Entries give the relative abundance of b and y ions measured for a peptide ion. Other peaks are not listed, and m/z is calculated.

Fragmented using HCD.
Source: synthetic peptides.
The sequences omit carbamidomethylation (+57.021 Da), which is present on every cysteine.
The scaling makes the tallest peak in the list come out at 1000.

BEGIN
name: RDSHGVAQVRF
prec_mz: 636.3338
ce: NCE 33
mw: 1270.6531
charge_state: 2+
#m/e,Abund,label
553.794,1000,b10 2+
426.210,951,b8 2+
272.135,705,b2
1000.532,628,y9
776.441,310,y7
475.744,262,b9 2+
652.316,217,b6
723.353,209,b7
1115.559,205,y10
558.283,204,y10 2+
851.412,184,b8
913.500,180,y8
166.086,171,y1
950.480,156,b9
457.254,140,y8 2+
496.226,137,b4
322.187,117,y2
END

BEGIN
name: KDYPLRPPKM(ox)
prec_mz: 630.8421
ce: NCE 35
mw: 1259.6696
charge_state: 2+
#m/e,Abund,label
854.492,1000,y7
166.053,903,y1
244.129,600,b2
407.193,594,b3
488.254,410,y4
427.749,342,y7 2+
1017.555,308,y8
1132.582,243,y9
509.281,241,y8 2+
773.430,187,b6
757.439,148,y6
548.319,130,b9 2+
644.355,104,y5
294.148,82,y2
967.536,69,b8
1095.631,44,b9
617.329,43,b5
391.201,31,y3
504.245,31,b4
566.795,29,y9 2+
435.745,11,b7 2+
END

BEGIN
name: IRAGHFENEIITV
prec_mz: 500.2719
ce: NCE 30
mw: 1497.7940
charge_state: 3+
#m/e,Abund,label
527.757,1000,b9 2+
584.299,346,b10 2+
219.134,270,y2
118.086,133,y1
463.236,111,b8 2+
1054.506,74,b9
640.841,63,b11 2+
535.310,52,b5
682.378,40,b6
406.214,39,b7 2+
811.421,30,b7
1167.591,28,b10
691.365,18,b12 2+
341.693,13,b6 2+
925.464,12,b8
110.071,12,Imm-H
268.159,10,b5 2+
270.192,9,b2
332.218,4,y3
END

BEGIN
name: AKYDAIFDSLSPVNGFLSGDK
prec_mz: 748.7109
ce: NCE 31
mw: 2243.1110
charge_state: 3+
#m/e,Abund,label
1033.531,1000,y10
837.410,748,y8
517.269,637,y10 2+
1120.563,404,y11
723.367,335,y7
936.479,300,y9
662.351,289,b6
1011.478,284,b9
406.193,248,y4
519.277,193,y5
560.785,184,y11 2+
1124.562,119,b10
200.139,117,b2
924.446,116,b8
549.267,114,b5
1211.594,107,b11
666.346,90,y6
809.419,85,b7
147.113,81,y1
478.230,80,b4
506.243,66,b9 2+
319.161,65,y3
363.203,45,b3
606.301,24,b11 2+
654.827,19,b12 2+
617.327,17,y12 2+
262.140,12,y2
END

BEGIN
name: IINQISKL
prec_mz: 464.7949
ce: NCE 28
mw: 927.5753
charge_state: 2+
#m/e,Abund,label
702.414,1000,y6
227.175,375,b2
815.499,271,y7
347.229,265,y3
460.313,184,y4
260.197,157,y2
469.277,119,b4
588.372,83,y5
341.218,60,b3
132.102,55,y1
408.253,41,y7 2+
351.711,37,y6 2+
582.361,35,b5
797.488,19,b7
669.393,16,b6
399.248,8,b7 2+
294.689,4,y5 2+
END

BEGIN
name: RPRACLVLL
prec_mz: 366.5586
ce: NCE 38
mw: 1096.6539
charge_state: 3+
#m/e,Abund,label
321.169,1000,b5 2+
132.102,680,y1
377.711,361,b6 2+
754.414,201,b6
427.245,155,b7 2+
241.153,97,b4 2+
641.330,91,b5
481.299,85,b4
205.635,77,b3 2+
245.186,76,y2
254.161,71,b2
853.482,42,b7
END

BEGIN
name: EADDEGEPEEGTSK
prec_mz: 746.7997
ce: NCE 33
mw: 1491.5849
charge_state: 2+
#m/e,Abund,label
747.352,1000,y7
933.416,396,y9
392.214,128,y4
521.257,114,y5
1292.512,81,y12
1062.459,76,y10
1177.485,74,y11
431.141,68,b4
201.087,67,b2
876.395,62,y8
234.145,59,y2
316.114,51,b3
560.183,36,b5
617.205,33,b6
746.247,33,b7
335.193,32,y3
147.113,29,y1
650.299,22,y6
374.180,16,y7 2+
END

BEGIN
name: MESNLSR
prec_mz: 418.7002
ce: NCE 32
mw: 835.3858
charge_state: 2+
#m/e,Abund,label
576.310,1000,y5
705.353,602,y6
175.119,230,y1
261.090,182,b2
262.151,135,y2
489.278,134,y4
375.235,123,y3
348.122,41,b3
END